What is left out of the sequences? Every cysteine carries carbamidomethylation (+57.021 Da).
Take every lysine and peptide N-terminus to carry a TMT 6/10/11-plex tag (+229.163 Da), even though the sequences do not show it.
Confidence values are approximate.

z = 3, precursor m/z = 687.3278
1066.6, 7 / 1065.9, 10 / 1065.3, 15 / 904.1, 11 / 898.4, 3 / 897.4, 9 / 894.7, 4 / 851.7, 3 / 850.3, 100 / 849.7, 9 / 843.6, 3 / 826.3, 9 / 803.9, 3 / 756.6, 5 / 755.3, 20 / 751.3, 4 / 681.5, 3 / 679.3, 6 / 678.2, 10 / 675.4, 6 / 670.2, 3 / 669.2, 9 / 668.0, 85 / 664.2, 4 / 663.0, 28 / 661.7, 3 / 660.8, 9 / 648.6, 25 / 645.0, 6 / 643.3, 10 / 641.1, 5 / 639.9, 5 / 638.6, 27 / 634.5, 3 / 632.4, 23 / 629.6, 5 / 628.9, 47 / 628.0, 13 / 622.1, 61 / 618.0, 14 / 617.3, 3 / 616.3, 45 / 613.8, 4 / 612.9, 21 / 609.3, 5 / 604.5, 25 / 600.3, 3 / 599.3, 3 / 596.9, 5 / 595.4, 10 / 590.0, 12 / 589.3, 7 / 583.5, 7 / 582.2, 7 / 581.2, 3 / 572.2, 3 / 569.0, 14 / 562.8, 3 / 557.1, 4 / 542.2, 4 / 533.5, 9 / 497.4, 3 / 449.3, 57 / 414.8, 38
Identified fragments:
  755.3 y9
  826.3 y10 +A
  616.3 b3 +TER
  414.8 b5 2+ +PD
  618.0 b9 2+
  599.3 b3-NH3
  569.0 b9-H3PO4 2+
  604.5 b10-H3PO4 2+
  894.7 b18-H3PO4 2+
  449.3 y11 2+ or b6-H3PO4 2+
  533.5 y13 2+ or b8-H3PO4 2+
  897.4 y11 or b6-H3PO4
  617.3 b3 13C
Best candidate: TERPDS(ph)PAAAPGSGGAPGR - 90%
PTMs: phosphorylation on S6; Calculated monoisotopic mass: 2058.9687 Da; Mass error: -3.5 ppm; Matched intensity: 27%; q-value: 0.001; Source protein: Sal-like protein 3 (SALL3, Q9BXA9); Protein positions: 935-953; Measured neutral mass: 2058.962 Da

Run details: In terms of species, the sample is from Homo sapiens. The study examines how short (3 h) amino acid withdrawal remodels the phosphoproteome of cytosolic and nuclear fractions of HEK293T cells. Fractionated samples from fed and starved cells were combined by TMT labelling, enriched for phosphopeptides and split into high-pH fractions. Conditions of this sample: strain: HEK293T; material: cells; extract: phosphopeptide enrichment (Fe-NTA); fraction: 3. Protease for the digest: trypsin. These are CID spectra acquired on Orbitrap Fusion Lumos. Fragment tolerance: 0.5 m/z.